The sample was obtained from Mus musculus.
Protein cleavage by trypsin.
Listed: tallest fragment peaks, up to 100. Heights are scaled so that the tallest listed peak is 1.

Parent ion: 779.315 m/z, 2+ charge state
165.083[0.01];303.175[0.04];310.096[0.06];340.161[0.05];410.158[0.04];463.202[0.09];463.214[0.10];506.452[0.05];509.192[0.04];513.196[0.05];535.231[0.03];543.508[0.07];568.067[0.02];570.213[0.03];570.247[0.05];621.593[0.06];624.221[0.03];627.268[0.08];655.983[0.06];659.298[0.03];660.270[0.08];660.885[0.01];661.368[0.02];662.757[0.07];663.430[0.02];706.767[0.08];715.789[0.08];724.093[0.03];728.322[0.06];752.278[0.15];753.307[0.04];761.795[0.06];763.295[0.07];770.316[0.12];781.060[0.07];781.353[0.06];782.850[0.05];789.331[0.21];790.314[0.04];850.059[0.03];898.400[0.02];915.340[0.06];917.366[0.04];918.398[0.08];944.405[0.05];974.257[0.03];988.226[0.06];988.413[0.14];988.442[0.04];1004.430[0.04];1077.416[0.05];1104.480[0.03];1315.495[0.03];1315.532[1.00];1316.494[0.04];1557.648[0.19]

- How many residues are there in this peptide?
  Residue count: 12.

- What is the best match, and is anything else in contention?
  QNPDDAQYYC[+57.0215]QR, 99%

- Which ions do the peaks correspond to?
  y2+ at 303.175, y5+ at 789.331, y10+ at 1315.532, b3+ at 340.161, b5+ at 570.213, b6-NH3+ at 624.221, b7-NH3+ at 752.278, b8-NH3+ at 915.340, b9-H2O+ at 1077.416, p-H2O++ at 770.316

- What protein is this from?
  Protein SGT1 homolog (Sugt1, Q9CX34), residues 40 to 51.

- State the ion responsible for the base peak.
  m/z 1315.532 = y10+; the last 10 residues (PDDAQYYCQR), charge 1+.